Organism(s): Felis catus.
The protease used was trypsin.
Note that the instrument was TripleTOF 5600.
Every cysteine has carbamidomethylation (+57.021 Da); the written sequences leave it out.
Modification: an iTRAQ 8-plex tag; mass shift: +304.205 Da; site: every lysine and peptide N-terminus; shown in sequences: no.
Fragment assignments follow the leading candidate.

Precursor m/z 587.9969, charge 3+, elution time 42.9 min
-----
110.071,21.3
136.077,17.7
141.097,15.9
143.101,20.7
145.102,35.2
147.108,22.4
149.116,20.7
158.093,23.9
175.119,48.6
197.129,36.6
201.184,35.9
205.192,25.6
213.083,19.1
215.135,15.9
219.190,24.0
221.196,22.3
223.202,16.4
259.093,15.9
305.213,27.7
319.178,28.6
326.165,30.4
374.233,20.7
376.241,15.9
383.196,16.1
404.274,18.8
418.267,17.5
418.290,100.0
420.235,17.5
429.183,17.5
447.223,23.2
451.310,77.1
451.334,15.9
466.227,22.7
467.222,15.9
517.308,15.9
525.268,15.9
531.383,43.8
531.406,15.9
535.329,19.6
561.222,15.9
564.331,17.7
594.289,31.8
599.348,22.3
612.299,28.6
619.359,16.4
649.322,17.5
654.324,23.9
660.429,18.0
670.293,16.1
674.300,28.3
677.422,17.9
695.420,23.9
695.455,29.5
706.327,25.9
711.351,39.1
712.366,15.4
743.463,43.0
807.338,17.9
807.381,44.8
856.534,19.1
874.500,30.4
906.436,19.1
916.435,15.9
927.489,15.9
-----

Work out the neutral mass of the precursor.
1760.969 Da [(m/z − 1.00728) × 3].

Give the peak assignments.
175.119 [y1 +R], 319.178 [y3 +SG], 447.223 [y4 +Q], 706.327 [y6 +CV], 807.381 [y7 +T], 906.436 [y8 +V], 418.290 [b1 +L], 531.383 [b2 +L], 743.463 [b4 +PD], 856.534 [b5 +I], 158.093 [y1-NH3], 305.213 [tag ion]

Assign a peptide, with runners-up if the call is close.
LLPDIVTCVQSGR
Confidence: 99%
Competing matches: none

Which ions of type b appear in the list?
b1, b2, b4 and b5.

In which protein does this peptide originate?
Nucleoside-triphosphatase, cancer-related (NTPCR, A0ABI7YAE4), residues 221 to 233.

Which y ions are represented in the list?
y1, y3, y4, y6, y7 and y8.

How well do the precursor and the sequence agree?
The calculated m/z is 587.9993, so the error is -4.1 ppm.